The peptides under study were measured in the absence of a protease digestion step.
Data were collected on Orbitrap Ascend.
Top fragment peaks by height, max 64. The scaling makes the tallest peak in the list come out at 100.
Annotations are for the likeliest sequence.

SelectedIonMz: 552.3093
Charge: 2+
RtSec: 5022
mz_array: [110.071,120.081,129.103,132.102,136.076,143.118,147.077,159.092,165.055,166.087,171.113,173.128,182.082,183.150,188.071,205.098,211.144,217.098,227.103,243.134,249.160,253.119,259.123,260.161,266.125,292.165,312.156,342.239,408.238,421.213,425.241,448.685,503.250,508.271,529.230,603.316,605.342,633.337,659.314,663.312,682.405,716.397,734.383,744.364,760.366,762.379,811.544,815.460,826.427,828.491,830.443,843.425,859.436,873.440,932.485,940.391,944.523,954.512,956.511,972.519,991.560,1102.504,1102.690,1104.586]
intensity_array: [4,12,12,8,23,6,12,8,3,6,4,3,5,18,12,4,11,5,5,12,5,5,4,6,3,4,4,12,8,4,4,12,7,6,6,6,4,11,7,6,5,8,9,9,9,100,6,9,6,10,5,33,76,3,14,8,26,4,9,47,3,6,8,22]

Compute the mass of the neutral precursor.
M = (m/z − 1.00728) × 2 = 1102.604 Da.

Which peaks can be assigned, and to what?
132.102: y1 +L | 342.239: y3 +PL | 633.337: b5 | 762.379: b6 +E | 859.436: b7 +P | 972.519: b8 +L | 744.364: b6-H2O | 421.213: b7-H2O++ | 954.512: b8-H2O | 173.128: a2 | 605.342: a5 | 734.383: a6 | 944.523: a8 | 120.081: immonium F

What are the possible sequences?
1. VTREFEPLL (prob. 0.95)